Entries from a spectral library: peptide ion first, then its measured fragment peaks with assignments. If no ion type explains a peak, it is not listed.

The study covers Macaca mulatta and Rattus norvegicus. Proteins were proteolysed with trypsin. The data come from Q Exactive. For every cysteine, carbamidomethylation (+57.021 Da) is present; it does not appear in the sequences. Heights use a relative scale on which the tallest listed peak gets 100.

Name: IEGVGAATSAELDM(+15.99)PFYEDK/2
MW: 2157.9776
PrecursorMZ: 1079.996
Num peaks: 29
215.138 21 a2+
243.132 52 b2+
262.138 20 y2+
285.153 11 internal-GVGA
300.154 76 b3+
373.169 16 y3-H2O+
391.179 15 y3+
554.241 29 y4+
580.309 9 b7-H2O+
652.257 13 internal-PFYED
798.361 100 y6+
881.399 34 y7-CH4SO+
945.398 36 y7+
996.423 19 y8-CH4SO+
1060.423 17 y8+
1109.509 14 y9-CH4SO+
1173.510 19 y9+
1238.553 17 y10-CH4SO+
1302.552 21 y10+
1373.583 21 y11+
1396.620 26 y12-CH4SO+
1460.620 30 y12+
1497.671 27 y13-CH4SO+
1561.664 28 y13+
1568.700 26 y14-CH4SO+
1632.710 22 y14+
1696.766 27 y16-CH4SO+
1760.760 20 y16+
1761.767 23 y16+ iso1
Posterior probability: 99%

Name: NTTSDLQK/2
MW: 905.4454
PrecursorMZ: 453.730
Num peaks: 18
74.060 67 T immonium
84.045 82 Q-NH3 immonium
84.081 64 K-NH3 immonium
86.097 45 L/I immonium
87.055 76 a1+
88.040 58 D immonium
101.071 52 Q immonium
129.102 100 y1-H2O+
130.086 45 y1-NH3+
147.113 94 y1+
188.102 84 a2+
216.097 64 b2+
257.160 29 y2-H2O+
258.144 40 y2-NH3+
388.254 32 y3+
590.311 86 y5+
673.348 31 y6-H2O+
691.361 98 y6+
Posterior probability: 99%

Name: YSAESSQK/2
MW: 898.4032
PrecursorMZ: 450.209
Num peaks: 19
84.045 15 E-H2O immonium
84.081 39 K-NH3 immonium
101.071 8 Q immonium
102.055 9 E immonium
129.102 44 y1-H2O+
130.086 15 y1-NH3+
136.075 100 Y immonium
147.112 20 y1+
159.076 6 internal-SA
173.092 9 internal-AE-CO
201.086 4 internal-AE
223.107 25 a2+
233.091 6 b2-H2O+
251.102 9 b2+
258.144 3 y2-NH3+
275.171 3 y2+
578.275 7 y5+
649.315 16 y6+
736.345 24 y7+
Posterior probability: 99%